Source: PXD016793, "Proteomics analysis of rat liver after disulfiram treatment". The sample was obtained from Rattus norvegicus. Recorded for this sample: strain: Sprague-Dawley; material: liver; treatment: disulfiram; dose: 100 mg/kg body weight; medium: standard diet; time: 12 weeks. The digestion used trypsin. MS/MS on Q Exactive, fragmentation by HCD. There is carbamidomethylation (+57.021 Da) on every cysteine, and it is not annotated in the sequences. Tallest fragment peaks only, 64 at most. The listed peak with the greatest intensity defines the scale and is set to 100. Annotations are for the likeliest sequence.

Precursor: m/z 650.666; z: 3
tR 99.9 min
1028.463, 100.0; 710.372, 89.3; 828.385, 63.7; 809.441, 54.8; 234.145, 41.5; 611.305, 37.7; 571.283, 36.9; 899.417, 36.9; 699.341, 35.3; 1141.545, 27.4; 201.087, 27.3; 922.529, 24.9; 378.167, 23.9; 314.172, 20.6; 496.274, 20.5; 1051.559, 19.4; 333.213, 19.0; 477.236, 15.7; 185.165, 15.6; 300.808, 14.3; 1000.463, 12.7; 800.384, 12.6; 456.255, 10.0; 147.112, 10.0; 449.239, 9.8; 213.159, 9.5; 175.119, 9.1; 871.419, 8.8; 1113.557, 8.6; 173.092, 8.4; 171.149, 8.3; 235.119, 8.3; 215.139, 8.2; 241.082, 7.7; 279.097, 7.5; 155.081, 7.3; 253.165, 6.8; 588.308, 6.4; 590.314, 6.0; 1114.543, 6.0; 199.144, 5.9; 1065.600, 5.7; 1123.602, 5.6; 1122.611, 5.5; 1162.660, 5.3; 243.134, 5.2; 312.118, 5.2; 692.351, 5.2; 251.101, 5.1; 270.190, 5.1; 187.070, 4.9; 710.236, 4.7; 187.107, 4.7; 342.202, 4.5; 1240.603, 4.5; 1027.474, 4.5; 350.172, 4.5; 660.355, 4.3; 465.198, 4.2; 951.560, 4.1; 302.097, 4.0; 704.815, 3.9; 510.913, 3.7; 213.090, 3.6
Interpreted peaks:
b9 1028.463
y6 710.372
b7 828.385
y7 809.441
y2 234.145
y5 611.305
b5 571.283
b8 899.417
b6 699.341
b10 1141.545
EA internal 201.087
y8 922.529
VDY internal 378.167
AEL internal 314.172
y4 496.274
y9 1051.559
y3 333.213
VVDY internal 477.236
LV-CO internal 185.165
a9 1000.463
b14-H2O²⁺ 800.384
b4 456.255
y1 147.112
LV internal 213.159
a10 1113.557
EA-CO internal 173.092
VV-CO internal 171.149
EL-CO internal 215.139
DY internal 279.097
b2-NH3 253.165
VV internal 199.144
y10 1122.611
EL internal 243.134
DY-CO internal 251.101
b2 270.190
GE internal 187.070
VS internal 187.107
ELV internal 342.202
b11 1240.603
b6²⁺ 350.172
DYVS internal 465.198
GED internal 302.097
Best candidate: LRGEDQEAELVVDYVSK (prob. 0.99)
Formula: C84H136N22O31 | Theoretical neutral mass: 1948.9742 Da | Share of listed intensity explained: 86% | Measured neutral mass: 1948.976 Da